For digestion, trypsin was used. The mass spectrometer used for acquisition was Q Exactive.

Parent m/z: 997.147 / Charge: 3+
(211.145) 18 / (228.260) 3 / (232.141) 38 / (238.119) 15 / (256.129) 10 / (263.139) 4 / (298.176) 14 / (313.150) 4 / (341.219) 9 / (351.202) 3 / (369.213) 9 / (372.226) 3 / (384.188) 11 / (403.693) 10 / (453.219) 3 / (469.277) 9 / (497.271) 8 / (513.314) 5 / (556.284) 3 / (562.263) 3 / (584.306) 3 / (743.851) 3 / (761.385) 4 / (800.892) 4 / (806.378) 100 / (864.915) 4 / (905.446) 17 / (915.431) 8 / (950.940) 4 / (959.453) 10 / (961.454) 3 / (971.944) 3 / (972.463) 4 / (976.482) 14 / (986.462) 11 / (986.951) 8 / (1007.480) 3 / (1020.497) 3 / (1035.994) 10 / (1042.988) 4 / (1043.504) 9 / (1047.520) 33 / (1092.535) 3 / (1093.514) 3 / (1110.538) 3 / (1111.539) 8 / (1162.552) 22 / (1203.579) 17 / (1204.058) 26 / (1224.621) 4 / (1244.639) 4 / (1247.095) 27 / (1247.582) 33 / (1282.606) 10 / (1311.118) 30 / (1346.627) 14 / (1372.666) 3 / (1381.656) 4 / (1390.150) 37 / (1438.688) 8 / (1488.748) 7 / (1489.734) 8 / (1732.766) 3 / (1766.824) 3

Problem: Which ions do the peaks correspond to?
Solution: 232.14 = y2; 562.26 = y5; 806.38 = y7; 403.69 = y7++; 905.45 = y8; 976.48 = y9; 1047.52 = y10; 1162.55 = y11; 961.45 = y17++; 1110.54 = y20++; 1203.58 = y22++; 1247.10 = y23++; 1282.61 = y24++; 1311.12 = y25++; 1346.63 = y26++; 1390.15 = y27++; 1438.69 = y28++; 211.15 = b2; 298.18 = b3; 369.21 = b4; 497.27 = b6; 584.31 = b7; 1224.62 = b13; 864.92 = b17++; 1007.48 = b20++; 1042.99 = b21++; 1092.54 = b22++; 959.45 = y9-NH3; 1372.67 = y13-H2O; 1381.66 = y27-NH3++; 351.20 = b4-H2O; 341.22 = a4; 469.28 = a6; 238.12 = internal PSA-H2O; 256.13 = internal PSA; 313.15 = internal PSAG; 384.19 = internal PSAGA

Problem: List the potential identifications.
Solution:
1. LPSAGASGENLARPYDEVDAAVPFQSDGR: high

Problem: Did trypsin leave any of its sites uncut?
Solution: No missed sites.